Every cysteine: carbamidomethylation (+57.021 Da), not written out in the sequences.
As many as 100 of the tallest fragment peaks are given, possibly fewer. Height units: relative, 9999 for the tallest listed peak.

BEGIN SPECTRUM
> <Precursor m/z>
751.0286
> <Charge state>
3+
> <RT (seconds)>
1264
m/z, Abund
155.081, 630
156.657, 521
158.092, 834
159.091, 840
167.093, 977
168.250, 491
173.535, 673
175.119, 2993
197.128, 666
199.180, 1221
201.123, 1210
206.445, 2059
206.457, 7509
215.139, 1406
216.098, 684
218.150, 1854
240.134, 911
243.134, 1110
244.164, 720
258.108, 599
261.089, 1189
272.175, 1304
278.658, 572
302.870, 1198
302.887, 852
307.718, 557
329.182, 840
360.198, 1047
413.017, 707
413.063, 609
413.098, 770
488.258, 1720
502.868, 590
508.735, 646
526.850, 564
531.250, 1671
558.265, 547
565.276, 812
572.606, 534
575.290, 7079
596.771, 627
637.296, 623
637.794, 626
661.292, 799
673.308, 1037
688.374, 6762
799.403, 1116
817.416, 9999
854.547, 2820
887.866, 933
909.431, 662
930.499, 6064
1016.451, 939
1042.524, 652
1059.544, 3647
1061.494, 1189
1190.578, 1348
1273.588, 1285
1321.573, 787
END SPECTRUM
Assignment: KKM[Oxidation]EGDLNEMEIQ[Deamidated]LSQANR - secure
Mods: oxidation on M3 and deamidation on Q13 | Formula: C91H155N27O35S2 | Theoretical neutral mass: 2250.0620 Da | Mass error: +0.9 ppm | Bond coverage: 9 of 18 | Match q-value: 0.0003
Interpreted peaks:
158.092,y1-NH3
175.119,y1
201.123,int(LS)
215.139,int(EI-CO)
216.098,int(SQ)
243.134,int(EI)
261.089,int(EM)
329.182,int(LSQ)
360.198,y3
488.258,y4
531.250,b9²⁺
558.265,y5-NH3
575.290,y5
596.771,b10²⁺
661.292,b11²⁺
688.374,y6
799.403,y7-H2O
817.416,y7
930.499,y8
1042.524,y9-NH3
1059.544,y9
1061.494,b9
1190.578,y10
1321.573,b11

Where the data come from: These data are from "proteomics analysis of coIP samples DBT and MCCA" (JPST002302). The sample originates from Mus musculus. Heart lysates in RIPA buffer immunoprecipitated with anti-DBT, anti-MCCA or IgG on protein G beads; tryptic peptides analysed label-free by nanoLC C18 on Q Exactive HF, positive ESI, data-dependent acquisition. Sample conditions: genotype: wild type; treatment: IgG control pull-down. The protease used was trypsin. Dissociation method: HCD.